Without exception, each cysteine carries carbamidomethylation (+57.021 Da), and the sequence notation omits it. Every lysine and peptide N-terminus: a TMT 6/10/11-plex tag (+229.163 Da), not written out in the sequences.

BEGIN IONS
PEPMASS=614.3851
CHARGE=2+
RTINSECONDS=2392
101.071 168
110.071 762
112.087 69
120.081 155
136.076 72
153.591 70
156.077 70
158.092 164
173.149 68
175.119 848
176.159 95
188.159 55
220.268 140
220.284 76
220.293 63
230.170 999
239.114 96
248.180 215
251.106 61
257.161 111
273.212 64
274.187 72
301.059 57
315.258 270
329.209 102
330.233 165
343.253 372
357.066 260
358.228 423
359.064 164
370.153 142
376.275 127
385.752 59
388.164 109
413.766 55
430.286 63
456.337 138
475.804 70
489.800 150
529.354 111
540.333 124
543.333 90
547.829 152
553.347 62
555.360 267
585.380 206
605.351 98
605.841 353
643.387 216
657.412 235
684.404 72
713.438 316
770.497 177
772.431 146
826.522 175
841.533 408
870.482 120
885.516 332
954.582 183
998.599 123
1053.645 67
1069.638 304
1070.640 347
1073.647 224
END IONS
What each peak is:
* 175.119 = y(1)
* 274.187 = y(2)
* 643.387 = y(5)
* 772.431 = y(6)
* 885.516 = y(7)
* 343.253 = b(1)
* 456.337 = b(2)
* 585.380 = b(3)
* 713.438 = b(4)
* 826.522 = b(5)
* 954.582 = b(6)
* 1053.645 = b(7)
* 158.092 = y(1)-NH3
* 257.161 = y(2)-NH3
* 315.258 = a(1)
* 101.071 = imm. Q
* 112.087 = imm. R-NH3
* 230.170 = intact tag
Leading candidate: ILEQLQVR [99%]
Monoisotopic mass: 1226.7550 Da | Intensity explained: 40% | Cleavages seen: 7 of 7 | Termini: one end was not made by the enzyme

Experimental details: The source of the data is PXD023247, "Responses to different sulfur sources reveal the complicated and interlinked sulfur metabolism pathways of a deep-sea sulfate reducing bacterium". Organism(s): Oceanidesulfovibrio marinus. Recorded for this sample: run type: fraction series; strain: CS1; material: cells. Proteins were cut into peptides with trypsin. The mass spectrometer used was Q Exactive Plus, with HCD as the fragmentation method.